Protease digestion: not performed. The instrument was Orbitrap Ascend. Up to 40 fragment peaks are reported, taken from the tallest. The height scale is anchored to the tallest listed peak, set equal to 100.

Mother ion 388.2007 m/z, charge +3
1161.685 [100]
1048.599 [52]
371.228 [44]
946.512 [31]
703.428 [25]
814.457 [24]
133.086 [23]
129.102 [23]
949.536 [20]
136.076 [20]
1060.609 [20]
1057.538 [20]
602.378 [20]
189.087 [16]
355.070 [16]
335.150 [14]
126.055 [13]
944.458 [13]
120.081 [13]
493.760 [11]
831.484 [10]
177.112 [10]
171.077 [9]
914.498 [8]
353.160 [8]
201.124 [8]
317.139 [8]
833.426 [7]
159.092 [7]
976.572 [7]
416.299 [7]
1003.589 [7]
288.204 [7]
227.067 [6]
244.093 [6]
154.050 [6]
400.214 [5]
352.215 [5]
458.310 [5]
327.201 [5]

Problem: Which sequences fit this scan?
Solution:
- SEDQTWKRI (prob. 0.99)

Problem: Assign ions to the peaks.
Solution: 288.204 -> y2 +RI, 416.299 -> y3 +K, 602.378 -> y4 +W, 703.428 -> y5 +T, 352.215 -> y5²⁺, 831.484 -> y6 +Q, 946.512 -> y7 +D, 814.457 -> y6-NH3, 1057.538 -> y8-H2O, 189.087 -> a2, 159.092 -> imm. W

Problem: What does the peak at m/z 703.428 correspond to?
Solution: The ion y5 gives the peak at m/z 703.428; it corresponds to the last 5 residues (TWKRI), charge 1+.